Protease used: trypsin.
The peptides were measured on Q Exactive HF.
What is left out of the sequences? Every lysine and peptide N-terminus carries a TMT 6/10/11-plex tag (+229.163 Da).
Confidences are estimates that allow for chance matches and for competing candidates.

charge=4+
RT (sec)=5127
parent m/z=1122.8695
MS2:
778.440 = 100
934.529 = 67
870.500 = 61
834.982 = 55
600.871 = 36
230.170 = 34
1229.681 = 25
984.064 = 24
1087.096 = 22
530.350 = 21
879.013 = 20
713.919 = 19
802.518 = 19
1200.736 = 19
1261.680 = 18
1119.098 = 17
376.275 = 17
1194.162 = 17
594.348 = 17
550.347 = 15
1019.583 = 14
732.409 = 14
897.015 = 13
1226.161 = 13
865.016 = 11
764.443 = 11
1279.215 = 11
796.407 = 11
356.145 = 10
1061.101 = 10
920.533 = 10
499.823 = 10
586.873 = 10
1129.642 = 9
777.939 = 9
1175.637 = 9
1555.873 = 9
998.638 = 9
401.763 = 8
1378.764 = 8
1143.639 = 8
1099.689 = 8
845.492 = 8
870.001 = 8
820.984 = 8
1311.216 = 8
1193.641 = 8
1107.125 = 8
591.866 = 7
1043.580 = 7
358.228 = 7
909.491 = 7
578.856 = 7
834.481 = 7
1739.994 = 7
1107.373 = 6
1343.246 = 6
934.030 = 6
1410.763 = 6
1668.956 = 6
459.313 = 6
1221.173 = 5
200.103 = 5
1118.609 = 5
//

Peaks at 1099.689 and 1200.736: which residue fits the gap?
They sit 101.047 apart, and that matches threonine (T) (residue mass 101.048).

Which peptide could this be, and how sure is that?
1. QSKPVTTPEEIAQVATISANGDKEIGNIISDAM(+15.99)K, 99%

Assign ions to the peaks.
| m/z | ion |
|---|---|
| 376.28 | y1+ |
| 594.35 | y3+ |
| 796.41 | y5+ |
| 909.49 | y6+ |
| 1193.64 | y9+ |
| 897.02 | y12++ |
| 1119.10 | y17++ |
| 1175.64 | y18++ |
| 1226.16 | y19++ |
| 1261.68 | y20++ |
| 1311.22 | y21++ |
| 1410.76 | y23++ |
| 358.23 | b1+ |
| 802.52 | b3+ |
| 401.76 | b3++ |
| 998.64 | b5+ |
| 499.82 | b5++ |
| 1099.69 | b6+ |
| 550.35 | b6++ |
| 1200.74 | b7+ |
| 600.87 | b7++ |
| 713.92 | b9++ |
| 1555.87 | b10+ |
| 778.44 | b10++ |
| 1668.96 | b11+ |
| 834.98 | b11++ |
| 1739.99 | b12+ |
| 870.50 | b12++ |
| 934.53 | b13++ |
| 984.06 | b14++ |
| 1019.58 | b15++ |
| 459.31 | y2-CH4SO+ |
| 530.35 | y3-CH4SO+ |
| 732.41 | y5-CH4SO+ |
| 845.49 | y6-CH4SO+ |
| 1129.64 | y9-CH4SO+ |
| 865.02 | y12-CH4SO++ |
| 1087.10 | y17-CH4SO++ |
| 1143.64 | y18-CH4SO++ |
| 1194.16 | y19-CH4SO++ |
| 1229.68 | y20-CH4SO++ |
| 1279.22 | y21-CH4SO++ |
| 1378.76 | y23-CH4SO++ |
| 591.87 | b7-H2O++ |
| 1061.10 | b16-H2O++ |
| 1118.61 | prec-NH3++++ |
| 200.10 | internal AQ |
| 356.15 | internal PEE |
| 230.17 | tag ion |

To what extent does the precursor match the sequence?
Since the calculated m/z is 1122.8724, the error works out to -2.6 ppm.

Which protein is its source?
60 kDa heat shock protein, mitochondrial (HSPD1, A0A9L0S8L8), residues 172 to 205 (not unique: other genes encoding it, 1).

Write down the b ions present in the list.
b1, b3, b5, b6, b7, b9, b10, b11, b12, b13, b14 and b15.